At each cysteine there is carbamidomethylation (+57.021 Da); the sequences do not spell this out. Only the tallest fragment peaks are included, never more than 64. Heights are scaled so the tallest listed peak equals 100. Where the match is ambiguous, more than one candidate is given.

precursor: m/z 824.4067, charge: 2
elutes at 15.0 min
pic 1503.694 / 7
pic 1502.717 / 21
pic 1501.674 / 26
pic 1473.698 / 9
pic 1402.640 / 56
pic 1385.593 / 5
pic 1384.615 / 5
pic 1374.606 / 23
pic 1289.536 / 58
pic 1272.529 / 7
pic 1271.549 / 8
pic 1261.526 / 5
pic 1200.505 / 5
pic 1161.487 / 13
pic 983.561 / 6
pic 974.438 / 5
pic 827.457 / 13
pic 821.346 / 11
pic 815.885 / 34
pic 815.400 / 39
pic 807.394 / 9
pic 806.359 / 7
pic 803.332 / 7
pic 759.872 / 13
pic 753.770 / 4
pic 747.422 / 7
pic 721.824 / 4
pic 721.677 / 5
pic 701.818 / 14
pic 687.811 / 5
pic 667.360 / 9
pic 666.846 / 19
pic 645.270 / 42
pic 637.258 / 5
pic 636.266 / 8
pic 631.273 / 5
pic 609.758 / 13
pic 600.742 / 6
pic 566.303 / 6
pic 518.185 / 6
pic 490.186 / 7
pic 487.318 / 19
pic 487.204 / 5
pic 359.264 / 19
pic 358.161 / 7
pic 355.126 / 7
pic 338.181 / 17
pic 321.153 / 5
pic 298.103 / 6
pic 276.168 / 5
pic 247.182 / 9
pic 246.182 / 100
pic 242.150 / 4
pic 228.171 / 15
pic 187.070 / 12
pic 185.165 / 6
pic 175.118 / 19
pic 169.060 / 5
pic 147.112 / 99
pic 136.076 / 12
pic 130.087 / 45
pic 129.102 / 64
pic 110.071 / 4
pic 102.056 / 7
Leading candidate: EGEGYERPNEGAIVK
Probability correct: 99%
Could also be: none close
Modifications: none
Chemical formula: C70H110N20O26
Mass error: +5.4 ppm
Matched intensity: 80%
Measured neutral mass: 1646.799 Da
Residues whose order the peaks leave open: G4-E6, P8-E10
Labelled peaks:
102.056 → a1
129.102 → y1-H2O
130.087 → y1-NH3
136.076 → immonium Y
147.112 → y1
169.060 → b2-H2O
187.070 → b2
228.171 → y2-H2O
242.150 → GAI internal
246.182 → y2
298.103 → b3-H2O
355.126 → b4-H2O
359.264 → y3
487.318 → y5
518.185 → b5-H2O
600.742 → b11-H2O++
609.758 → b11++
636.266 → b12-H2O++
645.270 → b12++
666.846 → y12++
701.818 → b13++
759.872 → y14++
803.332 → b7-H2O
815.400 → parent-H2O++
815.885 → parent-NH3++
821.346 → b7
827.457 → y8
983.561 → y9
1161.487 → b10
1200.505 → b11-H2O
1271.549 → b12-H2O
1272.529 → b12-NH3
1289.536 → b12
1384.615 → b13-H2O
1385.593 → b13-NH3
1402.640 → b13
1473.698 → a14
1501.674 → b14

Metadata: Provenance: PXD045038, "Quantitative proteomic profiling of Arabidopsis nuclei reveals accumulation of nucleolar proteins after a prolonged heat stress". Organism: Arabidopsis thaliana. Sample conditions: strain: Col-0; material: seedling nuclei; time: 15-day-old seedlings; medium: MS medium with 1% sucrose; extract: nuclear protein extract. Digest: trypsin. The data come from Q Exactive Plus.